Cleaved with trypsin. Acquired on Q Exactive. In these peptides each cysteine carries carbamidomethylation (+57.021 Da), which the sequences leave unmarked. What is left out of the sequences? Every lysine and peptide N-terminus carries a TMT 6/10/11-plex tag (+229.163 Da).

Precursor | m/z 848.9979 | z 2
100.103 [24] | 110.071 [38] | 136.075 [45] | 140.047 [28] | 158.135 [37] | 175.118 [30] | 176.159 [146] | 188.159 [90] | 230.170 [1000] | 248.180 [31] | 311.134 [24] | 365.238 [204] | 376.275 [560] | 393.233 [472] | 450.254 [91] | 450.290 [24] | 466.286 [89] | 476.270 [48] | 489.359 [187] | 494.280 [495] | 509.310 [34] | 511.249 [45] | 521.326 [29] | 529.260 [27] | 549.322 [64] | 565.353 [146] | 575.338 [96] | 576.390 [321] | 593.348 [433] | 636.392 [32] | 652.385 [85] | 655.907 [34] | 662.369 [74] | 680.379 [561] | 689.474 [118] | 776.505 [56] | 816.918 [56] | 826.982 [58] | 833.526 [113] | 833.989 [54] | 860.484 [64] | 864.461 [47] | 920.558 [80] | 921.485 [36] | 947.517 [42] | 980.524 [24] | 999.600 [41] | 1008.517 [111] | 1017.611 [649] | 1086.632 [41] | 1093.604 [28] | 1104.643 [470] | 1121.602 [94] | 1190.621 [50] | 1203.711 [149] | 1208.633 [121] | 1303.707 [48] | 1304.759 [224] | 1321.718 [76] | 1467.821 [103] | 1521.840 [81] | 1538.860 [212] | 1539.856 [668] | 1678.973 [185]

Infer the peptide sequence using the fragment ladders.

The precursor at m/z 848.9979, charge 2+, has a neutral mass of 1695.981 Da.

y ions in order from the C-terminus, measured from water plus a proton (19.018):
y1 376.275: +357.257 = K(+229.16)
y2 489.359: +113.084 = L/I
y3 576.390: +87.031 = S
y4 689.474: +113.084 = L/I
y5 776.505: +87.031 = S
y6 833.526: +57.021 = G
y7 920.558: +87.032 = S
y8 1017.611: +97.053 = P
y9 1104.643: +87.032 = S
y10 1203.711: +99.068 = V
y11 1304.759: +101.048 = T
How far from the last y ion to MH+? 392.23 = Y with the terminal +229.16

From a start of one proton (1.007), the b ions read from the N-terminal end:
b1 393.233: +392.226 = Y with the terminal +229.16
b2 494.280: +101.047 = T
b3 593.348: +99.068 = V
b4 680.379: +87.031 = S
b6 864.461: +184.082 = possibly P + S
b7 921.485: +57.024 = G
b8 1008.517: +87.032 = S
b9 1121.602: +113.085 = L/I
b10 1208.633: +87.031 = S
b11 1321.718: +113.085 = L/I
Beyond the last b ion, up to the whole peptide (MH+, less water): 357.26 = K(+229.16)

The peptide YTVSPSGSLSIK is the match, with a theoretical mass of 1695.981 Da. Telling L from I takes more than these masses.

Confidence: 99%
Peak labels:
376.28,y1
489.36,y2
576.39,y3
689.47,y4
776.51,y5
833.53,y6
920.56,y7
1017.61,y8
509.31,y8^2
1104.64,y9
1203.71,y10
1304.76,y11
393.23,b1
494.28,b2
593.35,b3
680.38,b4
864.46,b6
921.49,b7
1008.52,b8
1121.60,b9
1208.63,b10
1321.72,b11
999.60,y8-H2O
1086.63,y9-H2O
476.27,b2-H2O
575.34,b3-H2O
662.37,b4-H2O
1190.62,b10-H2O
1303.71,b11-H2O
365.24,a1
466.29,a2
565.35,a3
652.39,a4
980.52,a8
1093.60,a9
529.26,internal PSGSLS
136.08,Y immonium
230.17,intact tag